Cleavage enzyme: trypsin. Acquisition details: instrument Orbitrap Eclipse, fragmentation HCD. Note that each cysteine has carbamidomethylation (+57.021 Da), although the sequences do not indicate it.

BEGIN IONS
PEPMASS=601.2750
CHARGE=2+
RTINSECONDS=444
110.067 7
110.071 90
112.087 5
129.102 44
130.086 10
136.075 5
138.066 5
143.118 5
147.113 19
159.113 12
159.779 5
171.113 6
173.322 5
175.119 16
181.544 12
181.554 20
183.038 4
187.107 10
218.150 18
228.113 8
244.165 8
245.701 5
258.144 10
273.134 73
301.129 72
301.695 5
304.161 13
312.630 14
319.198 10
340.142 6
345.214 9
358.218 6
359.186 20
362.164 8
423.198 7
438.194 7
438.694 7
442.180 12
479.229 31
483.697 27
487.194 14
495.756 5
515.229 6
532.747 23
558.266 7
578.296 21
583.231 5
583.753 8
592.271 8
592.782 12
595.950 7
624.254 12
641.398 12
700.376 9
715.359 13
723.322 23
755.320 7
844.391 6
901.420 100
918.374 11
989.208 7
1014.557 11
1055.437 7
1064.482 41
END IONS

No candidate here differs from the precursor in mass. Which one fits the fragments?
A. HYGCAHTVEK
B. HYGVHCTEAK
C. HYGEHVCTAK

HYGEHVCTAK, option C. b and y ions with a match: 7 for A, 8 for B and 18 for C.

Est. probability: 0.99
Identified fragments: 110.071 Imm-H | 129.102 y1-H2O | 130.086 y1-NH3 | 136.075 Imm-Y | 147.113 y1 | 218.150 y2 | 273.134 a2 | 301.129 b2 | 312.630 b5(2+) | 319.198 y3 | 340.142 b3-H2O | 362.164 b6(2+) | 423.198 int GEHV | 442.180 b7(2+) | 479.229 y4 | 483.697 b8-H2O(2+) | 487.194 b4 | 532.747 y9(2+) | 578.296 y5 | 592.271 p-H2O(2+) | 624.254 b5 | 715.359 y6 | 723.322 b6 | 844.391 y7 | 901.420 y8 | 1055.437 b9 | 1064.482 y9